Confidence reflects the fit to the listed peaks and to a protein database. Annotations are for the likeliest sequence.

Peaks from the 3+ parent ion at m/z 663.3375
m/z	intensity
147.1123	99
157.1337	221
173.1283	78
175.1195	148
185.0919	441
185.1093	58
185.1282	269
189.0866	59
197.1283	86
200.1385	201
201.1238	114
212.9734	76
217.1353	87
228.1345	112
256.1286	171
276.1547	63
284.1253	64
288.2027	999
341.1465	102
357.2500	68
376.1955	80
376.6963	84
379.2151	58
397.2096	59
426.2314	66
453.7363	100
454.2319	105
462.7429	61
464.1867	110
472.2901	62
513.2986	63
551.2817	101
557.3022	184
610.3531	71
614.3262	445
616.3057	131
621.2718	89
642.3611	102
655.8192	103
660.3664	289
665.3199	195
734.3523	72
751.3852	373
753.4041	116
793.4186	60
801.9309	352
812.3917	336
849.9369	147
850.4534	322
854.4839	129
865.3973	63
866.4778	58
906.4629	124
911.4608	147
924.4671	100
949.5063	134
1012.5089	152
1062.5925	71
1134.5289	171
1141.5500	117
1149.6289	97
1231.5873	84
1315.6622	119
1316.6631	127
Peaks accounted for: y1 at 147.11; b2 at 189.09; y2 at 276.15; b7++ at 379.22; b4-NH3 at 397.21; b5 at 513.30; y11++ at 616.31; y5 at 621.27; b6-H2O at 642.36; y12-H2O++ at 655.82; b6 at 660.37; y6 at 734.35; b8 at 854.48; y7 at 865.40; y10 at 1134.53; y11 at 1231.59
Potential peptides:
#1 STKPVFPPPTAMLTDEEK (very high)
Calculated mass: 1986.9972 Da
Precursor mass error: -3.3 ppm
Backbone bonds with an ion: 10 of 17
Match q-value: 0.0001
Protein: Ubiquitin carboxyl-terminal hydrolase 8 (USP8, Q0IIM6)
Species: Bos taurus
Residues the ladder does not order: S1-T2, K3-V5, P9-A11, T14-E16
Probably co-isolated: LAETVFNFQEK (2+), giving b2 at 185.13; y4 at 551.28; y5 at 665.32; y6 at 812.39; y7 at 911.46; y8 at 1012.51; y9 at 1141.55

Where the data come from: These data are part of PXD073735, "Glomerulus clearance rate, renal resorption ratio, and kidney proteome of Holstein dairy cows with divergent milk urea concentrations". The biological source of the sample is Bos taurus. The sample: strain: German Holstein; material: kidney cortex and medulla; medium: total mixed ration, 15% crude protein. Digestion of the proteins employed trypsin. Measured on Q Exactive HF.